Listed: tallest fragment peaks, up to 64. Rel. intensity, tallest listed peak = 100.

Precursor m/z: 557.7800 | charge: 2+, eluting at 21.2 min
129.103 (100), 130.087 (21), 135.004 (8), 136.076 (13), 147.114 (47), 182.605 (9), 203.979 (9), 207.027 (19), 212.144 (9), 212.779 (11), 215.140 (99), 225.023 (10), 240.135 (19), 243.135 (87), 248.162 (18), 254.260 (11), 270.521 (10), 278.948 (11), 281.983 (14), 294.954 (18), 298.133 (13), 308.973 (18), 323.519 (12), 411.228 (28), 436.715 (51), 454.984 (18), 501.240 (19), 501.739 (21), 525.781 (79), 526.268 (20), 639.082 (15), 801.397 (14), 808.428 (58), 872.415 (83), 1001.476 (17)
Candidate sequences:
- LEAM(ox)KDYTK (near certain, 99%)
Elemental formula: C48H79N11O17S
Calculated monoisotopic mass: 1113.5376 Da
Precursor mass error: +7.0 ppm
Measured neutral mass: 1113.545 Da
Order not fixed by the main ion series: M4-D6
Fragment annotation: 129.103: y(1)-H2O, 130.087: y(1)-NH3, 136.076: immonium Y, 147.114: y(1), 215.140: a(2), 243.135: b(2), 248.162: y(2), 411.228: y(3), 436.715: y(7)++, 501.240: y(8)++, 501.739: y(8)++ isotope, 525.781: precursor-CH4SO++, 801.397: y(6), 808.428: y(7)-CH4SO, 872.415: y(7), 1001.476: y(8)

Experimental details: The sample was prepared from Homo sapiens. Note that fragmentation was by HCD.